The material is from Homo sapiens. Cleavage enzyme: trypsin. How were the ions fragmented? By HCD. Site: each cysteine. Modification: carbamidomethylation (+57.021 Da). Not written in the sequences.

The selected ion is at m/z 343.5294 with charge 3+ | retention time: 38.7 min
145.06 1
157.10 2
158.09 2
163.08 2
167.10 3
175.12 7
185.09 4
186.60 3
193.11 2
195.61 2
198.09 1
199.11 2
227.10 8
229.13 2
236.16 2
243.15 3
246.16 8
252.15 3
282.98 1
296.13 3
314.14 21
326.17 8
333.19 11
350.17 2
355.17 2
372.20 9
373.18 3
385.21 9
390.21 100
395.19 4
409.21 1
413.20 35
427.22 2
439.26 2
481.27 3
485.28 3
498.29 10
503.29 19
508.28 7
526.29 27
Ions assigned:
mz,ion
145.06,int GS
157.10,a2
158.09,y1-17
167.10,y3^2+
175.12,y1
185.09,b2
186.60,y4-18^2+
195.61,y4^2+
199.11,int PE-28
227.10,int PE
229.13,y2-17
243.15,y5-18^2+
246.16,y2
252.15,y5^2+
296.13,b3-18
314.14,b3
326.17,int PEV
333.19,y3
372.20,y4-18
373.18,y4-17
385.21,a4
390.21,y4
395.19,b4-18
413.20,b4
439.26,int PEVL
485.28,y5-18
498.29,a5
503.29,y5
508.28,b5-18
526.29,b5
First choice: SPEVLLGSAR, very high
Molecular formula: C44H77N13O15 | Mass error: +0.2 ppm | Intensity explained: 95% | From protein: Cyclin-dependent kinase 1 (CDK1, P06493) | Position in protein: 171-180 | Protein's organism: Homo sapiens | Observed mass: 1027.566 Da